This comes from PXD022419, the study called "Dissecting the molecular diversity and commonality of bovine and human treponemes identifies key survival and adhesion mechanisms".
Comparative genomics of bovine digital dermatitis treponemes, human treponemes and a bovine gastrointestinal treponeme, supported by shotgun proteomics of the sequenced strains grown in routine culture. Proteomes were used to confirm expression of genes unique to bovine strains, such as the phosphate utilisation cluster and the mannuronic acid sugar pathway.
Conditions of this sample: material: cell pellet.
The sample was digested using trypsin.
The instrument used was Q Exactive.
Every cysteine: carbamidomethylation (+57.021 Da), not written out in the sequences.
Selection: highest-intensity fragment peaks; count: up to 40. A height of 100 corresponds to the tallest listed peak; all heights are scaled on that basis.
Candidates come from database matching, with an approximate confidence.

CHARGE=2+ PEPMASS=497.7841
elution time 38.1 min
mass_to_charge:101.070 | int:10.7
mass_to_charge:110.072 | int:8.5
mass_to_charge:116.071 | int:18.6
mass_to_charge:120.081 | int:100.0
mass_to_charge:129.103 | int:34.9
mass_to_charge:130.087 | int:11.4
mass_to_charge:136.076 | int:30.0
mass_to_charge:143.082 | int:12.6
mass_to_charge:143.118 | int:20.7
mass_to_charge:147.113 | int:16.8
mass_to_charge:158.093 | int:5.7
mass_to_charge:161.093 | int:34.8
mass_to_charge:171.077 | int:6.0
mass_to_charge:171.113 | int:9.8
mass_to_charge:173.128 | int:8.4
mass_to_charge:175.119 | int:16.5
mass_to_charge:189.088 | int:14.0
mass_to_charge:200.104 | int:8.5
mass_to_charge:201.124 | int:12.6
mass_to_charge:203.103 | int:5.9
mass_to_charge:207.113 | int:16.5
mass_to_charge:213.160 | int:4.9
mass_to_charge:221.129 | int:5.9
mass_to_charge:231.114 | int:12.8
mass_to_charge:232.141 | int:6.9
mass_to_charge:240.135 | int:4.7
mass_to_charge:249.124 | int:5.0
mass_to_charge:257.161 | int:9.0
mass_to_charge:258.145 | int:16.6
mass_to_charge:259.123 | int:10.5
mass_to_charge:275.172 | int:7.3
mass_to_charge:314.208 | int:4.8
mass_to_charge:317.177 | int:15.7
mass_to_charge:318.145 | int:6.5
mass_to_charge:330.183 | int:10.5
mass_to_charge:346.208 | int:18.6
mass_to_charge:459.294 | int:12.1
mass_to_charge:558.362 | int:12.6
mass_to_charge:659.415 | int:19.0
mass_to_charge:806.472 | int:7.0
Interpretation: TSFTVLAQK 99%
Precursor error: +4.2 ppm
Explained intensity: 67%
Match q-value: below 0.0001
Observed mass: 993.554 Da
Stretches of unproven order: T1-S2
Marked peaks: y1 at 147.11; y2 at 275.17; y3 at 346.21; y4 at 459.29; y5 at 558.36; y6 at 659.42; y7 at 806.47; b2 at 189.09; y1-H2O at 129.10; y1-NH3 at 130.09; y2-H2O at 257.16; y2-NH3 at 258.15; b2-H2O at 171.08; b3-H2O at 318.15; a2 at 161.09; internal-TV-CO at 173.13; internal-AQ at 200.10; internal-TV at 201.12; internal-VL at 213.16; internal-FT-CO at 221.13; internal-FT-H2O at 231.11; internal-FT at 249.12; internal-TVL at 314.21; Imm-Q at 101.07; Imm-F at 120.08